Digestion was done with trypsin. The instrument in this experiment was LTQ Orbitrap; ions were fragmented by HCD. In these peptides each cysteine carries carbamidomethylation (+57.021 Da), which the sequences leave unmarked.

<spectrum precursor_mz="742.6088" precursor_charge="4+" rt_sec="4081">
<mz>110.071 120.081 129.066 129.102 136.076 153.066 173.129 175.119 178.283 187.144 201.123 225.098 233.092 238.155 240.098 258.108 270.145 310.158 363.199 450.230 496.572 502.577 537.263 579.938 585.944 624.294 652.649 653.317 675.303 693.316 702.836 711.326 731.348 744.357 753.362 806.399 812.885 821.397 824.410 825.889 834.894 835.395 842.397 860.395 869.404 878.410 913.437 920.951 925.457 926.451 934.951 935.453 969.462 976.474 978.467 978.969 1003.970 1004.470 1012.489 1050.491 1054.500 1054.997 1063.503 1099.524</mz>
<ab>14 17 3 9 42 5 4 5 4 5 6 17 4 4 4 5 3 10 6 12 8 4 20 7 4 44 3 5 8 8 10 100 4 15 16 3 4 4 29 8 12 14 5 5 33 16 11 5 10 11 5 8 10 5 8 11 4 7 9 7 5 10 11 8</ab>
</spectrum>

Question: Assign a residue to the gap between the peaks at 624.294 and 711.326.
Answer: Subtraction gives 87.032, which matches the residue mass of serine (S) (87.032).

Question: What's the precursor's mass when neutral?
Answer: In daltons, 2966.406, from (m/z − 1.00728) × 4.

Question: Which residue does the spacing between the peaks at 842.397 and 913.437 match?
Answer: With a residue mass of 71.037, alanine (A) matches the gap of 71.040.

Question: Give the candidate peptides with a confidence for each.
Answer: HSSQTSTLAHK(+226.08)TYSLSSTLSSSSSTR [90%]

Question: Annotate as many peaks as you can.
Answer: 175.119 y1, 363.199 y3, 450.230 y4, 537.263 y5, 624.294 y6, 711.326 y7, 824.410 y8, 925.457 y9, 1012.489 y10, 1099.524 y11, 1063.503 y18²⁺, 225.098 b2, 842.397 b8, 913.437 b9, 1050.491 b10, 702.836 b11²⁺, 753.362 b12²⁺, 502.577 b12³⁺, 834.894 b13²⁺, 878.410 b14²⁺, 585.944 b14³⁺, 934.951 b15²⁺, 978.467 b16²⁺, 652.649 b16³⁺, 693.316 y7-H2O, 806.399 y8-H2O, 1054.500 y18-H2O²⁺, 1054.997 y18-NH3²⁺, 744.357 b12-H2O²⁺, 825.889 b13-H2O²⁺, 869.404 b14-H2O²⁺, 969.462 b16-H2O²⁺, 173.129 internal SL-CO, 201.123 internal SL, 110.071 immonium H, 136.076 immonium Y, 835.395 b13²⁺ 13C, 935.453 b15²⁺ 13C, 978.969 b16²⁺ 13C